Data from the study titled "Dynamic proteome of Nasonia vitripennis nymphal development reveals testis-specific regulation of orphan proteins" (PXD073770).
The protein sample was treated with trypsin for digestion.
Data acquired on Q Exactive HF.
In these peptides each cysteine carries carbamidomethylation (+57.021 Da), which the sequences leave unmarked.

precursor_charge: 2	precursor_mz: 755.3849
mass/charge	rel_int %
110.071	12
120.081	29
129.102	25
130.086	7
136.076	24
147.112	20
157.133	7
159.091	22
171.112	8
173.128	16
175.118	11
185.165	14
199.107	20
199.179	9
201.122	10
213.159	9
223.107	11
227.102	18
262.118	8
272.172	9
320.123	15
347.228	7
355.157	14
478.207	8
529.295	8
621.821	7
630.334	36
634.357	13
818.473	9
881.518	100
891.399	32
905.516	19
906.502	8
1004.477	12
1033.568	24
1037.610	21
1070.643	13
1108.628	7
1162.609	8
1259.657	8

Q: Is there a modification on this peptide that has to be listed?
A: Nope.

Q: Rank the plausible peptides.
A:
1. YSPEQSAITWSIK: 0.99

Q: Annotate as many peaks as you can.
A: y1-18 129.102, y1-17 130.086, immonium Y 136.076, y1 147.112, immonium W 159.091, a2 223.107, y3 347.228, int. PEQ 355.157, y11-17^2+ 621.821, y11^2+ 630.334, y5 634.357, y7 818.473, y8 905.516, y9 1033.568, y10 1162.609, y11 1259.657

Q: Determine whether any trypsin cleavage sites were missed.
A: The peptide contains none.

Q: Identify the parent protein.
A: MHD domain-containing protein (100114796, A0A7M7GGP1), residues 333 to 345.